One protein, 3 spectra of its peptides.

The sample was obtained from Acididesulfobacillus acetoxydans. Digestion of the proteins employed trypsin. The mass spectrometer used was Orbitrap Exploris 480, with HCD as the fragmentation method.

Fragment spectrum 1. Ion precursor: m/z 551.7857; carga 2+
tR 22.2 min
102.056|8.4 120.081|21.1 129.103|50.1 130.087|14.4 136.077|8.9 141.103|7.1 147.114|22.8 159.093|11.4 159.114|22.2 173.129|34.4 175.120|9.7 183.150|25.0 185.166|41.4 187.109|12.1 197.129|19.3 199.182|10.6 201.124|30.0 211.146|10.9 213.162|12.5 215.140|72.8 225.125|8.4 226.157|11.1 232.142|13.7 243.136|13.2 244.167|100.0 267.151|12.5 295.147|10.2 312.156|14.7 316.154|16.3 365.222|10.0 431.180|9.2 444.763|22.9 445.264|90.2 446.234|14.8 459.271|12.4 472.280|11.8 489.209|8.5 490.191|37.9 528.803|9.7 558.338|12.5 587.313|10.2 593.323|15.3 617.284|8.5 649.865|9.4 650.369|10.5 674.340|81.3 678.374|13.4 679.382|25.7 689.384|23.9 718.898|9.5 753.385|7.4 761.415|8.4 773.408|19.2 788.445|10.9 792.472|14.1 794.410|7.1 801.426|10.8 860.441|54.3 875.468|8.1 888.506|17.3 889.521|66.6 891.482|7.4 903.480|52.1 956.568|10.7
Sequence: ELSVSDLDPK
Est. probability: 99%
Next best: none in contention
Peak identities: 102.056: a1; 129.103: y1-H2O; 130.087: y1-NH3; 147.114: y1; 215.140: a2; 225.125: b2-H2O; 226.157: y2-H2O; 243.136: b2; 244.167: y2; 312.156: b3-H2O; 316.154: int(SDL); 431.180: int(SDLD); 472.280: y4; 587.313: y5; 674.340: y6; 773.408: y7; 860.441: y8

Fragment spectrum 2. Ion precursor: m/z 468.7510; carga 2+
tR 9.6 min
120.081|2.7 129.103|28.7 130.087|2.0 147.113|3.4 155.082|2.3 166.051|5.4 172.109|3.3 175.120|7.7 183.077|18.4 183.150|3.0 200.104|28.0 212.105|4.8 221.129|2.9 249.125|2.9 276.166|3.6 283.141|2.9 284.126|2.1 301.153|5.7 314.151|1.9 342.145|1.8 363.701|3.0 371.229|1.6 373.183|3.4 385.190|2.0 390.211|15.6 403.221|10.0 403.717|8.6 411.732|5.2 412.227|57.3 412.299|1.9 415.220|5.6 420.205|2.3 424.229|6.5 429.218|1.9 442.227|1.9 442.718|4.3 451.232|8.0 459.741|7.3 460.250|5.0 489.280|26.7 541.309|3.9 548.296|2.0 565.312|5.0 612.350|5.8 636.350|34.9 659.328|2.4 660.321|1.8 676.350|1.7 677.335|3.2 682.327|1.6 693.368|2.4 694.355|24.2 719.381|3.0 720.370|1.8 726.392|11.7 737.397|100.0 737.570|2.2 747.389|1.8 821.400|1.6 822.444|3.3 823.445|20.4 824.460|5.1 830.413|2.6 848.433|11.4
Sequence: AQTFVNTR
Est. probability: 99%
Next best: none in contention
Peak identities: 120.081: immonium F; 172.109: a2; 175.120: y1; 183.077: b2-NH3; 200.104: b2; 221.129: int(TF-CO); 249.125: int(TF); 276.166: y2; 283.141: b3-H2O; 284.126: b3-NH3; 301.153: b3; 373.183: y3-NH3; 390.211: y3; 424.229: y7-H2O²⁺; 459.741: parent-H2O²⁺; 489.280: y4; 636.350: y5; 719.381: y6-H2O; 720.370: y6-NH3; 737.397: y6; 848.433: y7-NH3

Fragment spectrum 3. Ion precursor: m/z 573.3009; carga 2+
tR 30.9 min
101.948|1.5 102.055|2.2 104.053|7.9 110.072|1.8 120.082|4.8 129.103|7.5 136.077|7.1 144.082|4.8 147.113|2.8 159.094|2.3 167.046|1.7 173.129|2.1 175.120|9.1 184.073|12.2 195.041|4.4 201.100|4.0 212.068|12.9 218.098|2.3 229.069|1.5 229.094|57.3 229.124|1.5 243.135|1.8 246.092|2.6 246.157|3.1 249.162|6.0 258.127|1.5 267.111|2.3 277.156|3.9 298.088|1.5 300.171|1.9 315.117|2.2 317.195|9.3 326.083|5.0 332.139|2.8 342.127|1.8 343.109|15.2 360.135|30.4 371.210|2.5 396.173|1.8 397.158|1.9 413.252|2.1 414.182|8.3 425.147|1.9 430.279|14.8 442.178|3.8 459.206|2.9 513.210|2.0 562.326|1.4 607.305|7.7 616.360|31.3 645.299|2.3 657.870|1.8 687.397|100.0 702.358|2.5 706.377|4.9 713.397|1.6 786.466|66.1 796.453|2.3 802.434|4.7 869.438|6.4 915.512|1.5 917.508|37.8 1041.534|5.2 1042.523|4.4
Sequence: NNMVAWLAAR
Est. probability: 99%
Next best: none in contention
Peak identities: 104.053: immonium M; 159.094: immonium W; 175.120: y1; 201.100: a2; 212.068: b2-NH3; 218.098: int(NM-CO); 229.094: b2; 246.092: int(NM); 246.157: y2; 258.127: int(AW); 300.171: y3-NH3; 317.195: y3; 332.139: a3; 342.127: b3-H2O; 343.109: b3-NH3; 360.135: b3; 371.210: int(AWL); 413.252: y4-NH3; 430.279: y4; 442.178: b4-NH3; 459.206: b4; 513.210: b5-NH3; 616.360: y5; 687.397: y6; 786.466: y7; 917.508: y8

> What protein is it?
UPF0182 protein DEACI_2539 (DEACI_2539, A0A8S0W8K1).

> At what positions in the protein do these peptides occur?
ELSVSDLDPK (410-419), AQTFVNTR (420-427), NNMVAWLAAR (733-742).

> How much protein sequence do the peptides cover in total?
3% (28 of 953 residues).